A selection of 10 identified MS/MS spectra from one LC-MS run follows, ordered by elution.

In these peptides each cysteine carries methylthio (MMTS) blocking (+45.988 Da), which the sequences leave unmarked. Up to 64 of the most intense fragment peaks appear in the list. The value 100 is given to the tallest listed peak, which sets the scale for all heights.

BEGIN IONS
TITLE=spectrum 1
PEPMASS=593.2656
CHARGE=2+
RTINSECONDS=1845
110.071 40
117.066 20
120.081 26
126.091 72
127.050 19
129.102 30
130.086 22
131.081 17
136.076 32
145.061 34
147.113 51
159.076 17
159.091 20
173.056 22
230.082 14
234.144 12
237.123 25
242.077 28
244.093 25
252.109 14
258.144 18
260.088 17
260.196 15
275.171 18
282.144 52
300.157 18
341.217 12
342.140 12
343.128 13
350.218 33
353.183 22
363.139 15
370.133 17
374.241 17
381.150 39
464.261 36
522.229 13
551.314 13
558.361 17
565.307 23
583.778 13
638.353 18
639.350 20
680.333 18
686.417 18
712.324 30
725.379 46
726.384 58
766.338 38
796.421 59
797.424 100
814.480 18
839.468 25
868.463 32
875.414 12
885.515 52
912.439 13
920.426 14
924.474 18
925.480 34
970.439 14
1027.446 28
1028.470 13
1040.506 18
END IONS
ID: ASGGFDNTAMSK
Estimated confidence: good, 90%
Modifications: none
Monoisotopic mass: 1184.5132 Da
Fragment ions: 120.081 is immonium F, 129.102 is y1-H2O, 130.086 is y1-NH3, 131.081 is a2, 147.113 is y1, 159.076 is b2, 234.144 is y2, 766.338 is y7, 1027.446 is y10
Probably co-isolated: GSDGAASSYQLK (2+), giving 145.061 is b2, 260.088 is b3, 260.196 is y2, 551.314 is y4, 638.353 is y5, 725.379 is y6, 796.421 is y7, 924.474 is y9

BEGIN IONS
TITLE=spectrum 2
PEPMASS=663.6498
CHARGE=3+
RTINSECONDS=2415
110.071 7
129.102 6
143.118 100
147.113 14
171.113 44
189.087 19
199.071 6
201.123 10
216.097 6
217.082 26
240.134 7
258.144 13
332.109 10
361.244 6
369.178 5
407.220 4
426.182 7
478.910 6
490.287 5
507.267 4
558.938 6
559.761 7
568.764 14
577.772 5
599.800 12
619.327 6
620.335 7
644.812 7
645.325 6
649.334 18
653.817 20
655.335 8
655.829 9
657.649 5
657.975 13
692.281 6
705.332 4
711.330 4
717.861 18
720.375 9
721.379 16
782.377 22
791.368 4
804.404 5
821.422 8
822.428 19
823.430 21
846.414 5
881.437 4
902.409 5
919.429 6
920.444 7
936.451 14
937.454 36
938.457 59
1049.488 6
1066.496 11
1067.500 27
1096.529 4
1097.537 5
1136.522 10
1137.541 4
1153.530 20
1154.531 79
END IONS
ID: [Gln->pyro-Glu]-QWQEHVQQEEQQRPR
Estimated confidence: good, 90%
Modifications: cyclisation to pyroglutamate on the N-terminus
Monoisotopic mass: 1987.9249 Da
Fragment ions: 110.071 is immonium H, 407.220 is y6++, 426.182 is b3, 599.800 is y9++, 649.334 is y10++, 657.649 is precursor-H2O+++, 657.975 is precursor-NH3+++, 692.281 is b5, 717.861 is y11++, 782.377 is y12++, 846.414 is y13++

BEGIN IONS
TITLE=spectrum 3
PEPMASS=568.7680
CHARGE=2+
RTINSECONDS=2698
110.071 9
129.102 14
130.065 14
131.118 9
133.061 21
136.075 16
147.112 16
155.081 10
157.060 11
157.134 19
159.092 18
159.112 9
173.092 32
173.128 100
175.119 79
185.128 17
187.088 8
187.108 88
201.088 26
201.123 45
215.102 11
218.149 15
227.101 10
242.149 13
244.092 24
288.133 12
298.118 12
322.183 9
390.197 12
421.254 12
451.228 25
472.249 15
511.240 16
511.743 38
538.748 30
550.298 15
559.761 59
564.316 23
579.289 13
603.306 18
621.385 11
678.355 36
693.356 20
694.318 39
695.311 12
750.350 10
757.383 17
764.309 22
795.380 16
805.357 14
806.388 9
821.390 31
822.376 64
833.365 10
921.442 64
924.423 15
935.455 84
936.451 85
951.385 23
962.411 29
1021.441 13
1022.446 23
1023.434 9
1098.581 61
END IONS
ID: AEDQELFER
Estimated confidence: firm, 99%
Modifications: none
Monoisotopic mass: 1135.5146 Da
Fragment ions: 173.092 is a2, 175.119 is y1, 201.088 is b2, 451.228 is y3, 559.761 is precursor-H2O++, 564.316 is y4, 693.356 is y5, 833.365 is b7, 936.451 is y7, 962.411 is b8

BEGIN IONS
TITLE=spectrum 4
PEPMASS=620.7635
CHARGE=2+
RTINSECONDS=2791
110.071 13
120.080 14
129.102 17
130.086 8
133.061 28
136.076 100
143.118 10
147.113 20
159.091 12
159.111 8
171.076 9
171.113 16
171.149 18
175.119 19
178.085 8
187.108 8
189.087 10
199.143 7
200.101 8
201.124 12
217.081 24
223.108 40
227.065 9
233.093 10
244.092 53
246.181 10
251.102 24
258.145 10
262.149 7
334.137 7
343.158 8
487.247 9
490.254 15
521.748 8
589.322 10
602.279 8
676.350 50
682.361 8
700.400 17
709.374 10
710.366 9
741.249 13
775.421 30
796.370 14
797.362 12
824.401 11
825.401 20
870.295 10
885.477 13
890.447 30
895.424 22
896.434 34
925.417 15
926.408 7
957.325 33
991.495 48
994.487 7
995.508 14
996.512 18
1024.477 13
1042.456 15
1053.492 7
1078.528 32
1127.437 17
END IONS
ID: LGLSESDENCK
Estimated confidence: good, 90%
Modifications: only the fixed ones
Monoisotopic mass: 1239.5111 Da
Fragment ions: 129.102 is y1-H2O, 130.086 is y1-NH3, 143.118 is a2, 147.113 is y1, 171.113 is b2, 741.249 is y6, 870.295 is y7, 957.325 is y8, 1127.437 is y10
Probably co-isolated: YSTDVSVDEVK (2+), giving 246.181 is y2, 251.102 is b2, 589.322 is y5, 676.350 is y6, 775.421 is y7, 890.447 is y8, 991.495 is y9, 1078.528 is y10

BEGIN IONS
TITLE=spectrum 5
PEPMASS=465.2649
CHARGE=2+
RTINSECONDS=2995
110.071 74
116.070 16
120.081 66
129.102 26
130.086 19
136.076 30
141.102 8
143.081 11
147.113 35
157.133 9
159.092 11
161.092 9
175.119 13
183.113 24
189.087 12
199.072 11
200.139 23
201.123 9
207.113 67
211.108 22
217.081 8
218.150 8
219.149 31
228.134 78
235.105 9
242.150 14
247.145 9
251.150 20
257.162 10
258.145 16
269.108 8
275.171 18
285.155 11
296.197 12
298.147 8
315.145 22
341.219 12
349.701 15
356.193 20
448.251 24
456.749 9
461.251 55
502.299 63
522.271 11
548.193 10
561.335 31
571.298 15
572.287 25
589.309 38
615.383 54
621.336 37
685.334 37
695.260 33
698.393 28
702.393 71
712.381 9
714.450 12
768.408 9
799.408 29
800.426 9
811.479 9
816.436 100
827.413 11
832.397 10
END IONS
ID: INIQWQK
Estimated confidence: firm, 99%
Modifications: none
Monoisotopic mass: 928.5131 Da
Fragment ions: 129.102 is y1-H2O, 130.086 is y1-NH3, 147.113 is y1, 159.092 is immonium W, 200.139 is a2, 211.108 is b2-NH3, 228.134 is b2, 257.162 is y2-H2O, 258.145 is y2-NH3, 275.171 is y2, 341.219 is b3, 356.193 is int NIQ, 456.749 is precursor-NH3++, 461.251 is y3, 571.298 is y4-H2O, 572.287 is y4-NH3, 589.309 is y4, 702.393 is y5, 799.408 is y6-NH3, 816.436 is y6

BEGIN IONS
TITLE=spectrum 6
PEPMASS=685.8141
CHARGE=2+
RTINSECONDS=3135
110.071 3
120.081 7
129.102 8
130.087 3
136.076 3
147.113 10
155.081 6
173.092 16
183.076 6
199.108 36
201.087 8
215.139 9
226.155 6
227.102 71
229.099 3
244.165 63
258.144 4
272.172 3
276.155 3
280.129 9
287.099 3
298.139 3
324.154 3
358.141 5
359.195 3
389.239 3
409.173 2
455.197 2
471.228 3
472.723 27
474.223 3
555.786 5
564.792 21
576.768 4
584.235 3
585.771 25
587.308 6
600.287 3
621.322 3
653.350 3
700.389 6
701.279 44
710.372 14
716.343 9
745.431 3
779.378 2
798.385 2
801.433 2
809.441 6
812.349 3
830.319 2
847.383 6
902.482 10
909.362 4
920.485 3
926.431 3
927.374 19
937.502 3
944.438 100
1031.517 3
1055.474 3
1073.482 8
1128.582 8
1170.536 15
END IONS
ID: EAPEPMELDDPK
Estimated confidence: firm, 99%
Modifications: none
Monoisotopic mass: 1369.6071 Da
Fragment ions: 129.102 is y1-H2O, 130.087 is y1-NH3, 147.113 is y1, 173.092 is a2, 183.076 is b2-H2O, 199.108 is int PE-CO, 201.087 is b2, 226.155 is y2-H2O, 227.102 is int PE, 229.099 is int PM, 244.165 is y2, 280.129 is b3-H2O, 298.139 is b3, 324.154 is int PEP, 358.141 is int EPM, 359.195 is y3, 409.173 is b4-H2O, 455.197 is int PEPM, 471.228 is int PMEL, 472.723 is y8++, 474.223 is y4, 576.768 is y10-H2O++, 584.235 is int PEPME, 585.771 is y10++, 587.308 is y5, 701.279 is int PMELDD, 716.343 is y6, 847.383 is y7, 926.431 is y8-H2O, 944.438 is y8, 1055.474 is y9-H2O, 1073.482 is y9, 1170.536 is y10
Probably co-isolated: EIPETTPVEEVK (2+), giving 700.389 is y6, 801.433 is y7, 902.482 is y8, 1128.582 is y10

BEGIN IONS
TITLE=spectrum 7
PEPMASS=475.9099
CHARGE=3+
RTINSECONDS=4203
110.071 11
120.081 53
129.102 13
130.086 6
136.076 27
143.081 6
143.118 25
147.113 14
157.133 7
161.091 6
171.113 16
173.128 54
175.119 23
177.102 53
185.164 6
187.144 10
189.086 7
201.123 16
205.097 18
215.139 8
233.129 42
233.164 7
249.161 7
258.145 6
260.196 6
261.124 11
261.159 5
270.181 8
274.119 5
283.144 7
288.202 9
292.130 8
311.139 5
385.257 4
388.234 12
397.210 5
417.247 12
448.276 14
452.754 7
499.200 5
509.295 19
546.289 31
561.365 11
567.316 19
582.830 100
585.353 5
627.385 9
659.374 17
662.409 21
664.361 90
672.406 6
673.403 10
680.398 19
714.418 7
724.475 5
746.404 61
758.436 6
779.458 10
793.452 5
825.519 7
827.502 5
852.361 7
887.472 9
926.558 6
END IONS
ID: SISTDEMTLSTLK
Estimated confidence: good, 90%
Modifications: none
Monoisotopic mass: 1424.7069 Da
Fragment ions: 129.102 is y1-H2O, 130.086 is y1-NH3, 147.113 is y1, 173.128 is a2, 201.123 is b2, 260.196 is y2, 448.276 is y4, 561.365 is y5, 662.409 is y6, 793.452 is y7

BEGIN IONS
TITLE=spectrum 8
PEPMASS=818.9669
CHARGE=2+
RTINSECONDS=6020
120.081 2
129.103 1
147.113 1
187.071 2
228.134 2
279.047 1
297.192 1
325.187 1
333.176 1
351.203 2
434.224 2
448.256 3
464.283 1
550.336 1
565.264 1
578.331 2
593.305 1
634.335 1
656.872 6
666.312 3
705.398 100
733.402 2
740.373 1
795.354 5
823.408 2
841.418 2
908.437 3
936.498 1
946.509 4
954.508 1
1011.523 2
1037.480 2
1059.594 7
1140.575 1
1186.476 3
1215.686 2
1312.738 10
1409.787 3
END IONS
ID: AGVPPGVINVVFGTGPR
Estimated confidence: good, 90%
Modifications: none
Monoisotopic mass: 1635.9097 Da
Fragment ions: 120.081 is immonium F, 228.134 is b3, 297.192 is a4, 325.187 is b4, 351.203 is int GVPP, 464.283 is int PPGVI, 550.336 is a7, 578.331 is b7, 634.335 is y6, 656.872 is y13++, 705.398 is y14++, 733.402 is y7, 946.509 is y9, 1059.594 is y10, 1215.686 is y12, 1312.738 is y13, 1409.787 is y14

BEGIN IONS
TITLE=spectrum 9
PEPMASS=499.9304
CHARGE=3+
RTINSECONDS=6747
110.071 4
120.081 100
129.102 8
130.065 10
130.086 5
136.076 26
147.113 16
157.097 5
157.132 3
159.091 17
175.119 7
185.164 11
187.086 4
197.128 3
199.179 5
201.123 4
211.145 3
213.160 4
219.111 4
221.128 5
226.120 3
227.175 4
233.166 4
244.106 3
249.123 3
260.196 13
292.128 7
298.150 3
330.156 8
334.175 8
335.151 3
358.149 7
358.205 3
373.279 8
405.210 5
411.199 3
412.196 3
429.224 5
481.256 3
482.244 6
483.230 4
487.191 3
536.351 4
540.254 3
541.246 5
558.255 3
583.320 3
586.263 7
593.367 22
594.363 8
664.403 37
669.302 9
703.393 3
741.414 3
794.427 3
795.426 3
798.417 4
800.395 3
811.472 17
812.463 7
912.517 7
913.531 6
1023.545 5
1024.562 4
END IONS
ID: VGGGWETFAGYLLK
Estimated confidence: firm, 99%
Modifications: none
Monoisotopic mass: 1496.7664 Da
Fragment ions: 120.081 is immonium F, 129.102 is a2, 130.086 is y1-NH3, 136.076 is immonium Y, 147.113 is y1, 157.097 is b2, 159.091 is immonium W, 199.179 is int LL-CO, 219.111 is int FA, 221.128 is int TF-CO, 227.175 is int LL, 244.106 is int GW, 249.123 is int TF, 260.196 is y2, 292.128 is int AGY, 334.175 is int GYL, 358.149 is int GGGW, 373.279 is y3, 536.351 is y4, 586.263 is b6, 593.367 is y5, 664.403 is y6, 669.302 is b7-H2O, 811.472 is y7, 912.517 is y8, 1023.545 is y9-H2O

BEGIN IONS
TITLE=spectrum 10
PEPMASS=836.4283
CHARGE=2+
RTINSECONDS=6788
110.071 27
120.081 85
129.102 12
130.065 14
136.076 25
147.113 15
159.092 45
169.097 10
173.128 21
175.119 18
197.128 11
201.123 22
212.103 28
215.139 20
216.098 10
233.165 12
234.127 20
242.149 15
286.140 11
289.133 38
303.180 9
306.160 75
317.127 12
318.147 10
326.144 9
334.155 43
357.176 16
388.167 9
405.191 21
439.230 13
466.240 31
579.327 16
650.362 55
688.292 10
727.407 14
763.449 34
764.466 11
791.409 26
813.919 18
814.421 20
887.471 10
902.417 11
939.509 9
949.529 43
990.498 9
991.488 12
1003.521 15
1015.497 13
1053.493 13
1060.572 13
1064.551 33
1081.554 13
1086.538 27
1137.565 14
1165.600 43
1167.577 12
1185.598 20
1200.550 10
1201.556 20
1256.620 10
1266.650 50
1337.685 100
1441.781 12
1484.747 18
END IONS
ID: TVNTAVALTLSCFGTK
Estimated confidence: good, 95%
Modifications: only the fixed ones
Monoisotopic mass: 1670.8372 Da
Fragment ions: 120.081 is immonium F, 129.102 is y1-H2O, 147.113 is y1, 173.128 is a2, 201.123 is b2, 688.292 is y6, 902.417 is y8, 1015.497 is y9, 1086.538 is y10, 1167.577 is y11-H2O, 1185.598 is y11, 1256.620 is y12
Probably co-isolated: WFATTDWIAIYQR (2+), giving 175.119 is y1, 303.180 is y2, 334.155 is b2, 405.191 is b3, 466.240 is y3, 579.327 is y4, 650.362 is y5, 763.449 is y6, 949.529 is y7, 1064.551 is y8, 1165.600 is y9, 1266.650 is y10, 1337.685 is y11, 1484.747 is y12

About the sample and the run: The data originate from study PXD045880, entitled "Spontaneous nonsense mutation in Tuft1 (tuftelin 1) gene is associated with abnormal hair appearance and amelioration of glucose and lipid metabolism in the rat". Taxonomy: Rattus norvegicus. The sample: strain: BXH6 recombinant inbred; material: liver; genotype: Tuft1 nonsense mutant. Enzyme: trypsin. Run on Orbitrap Exploris 480, fragmented with HCD.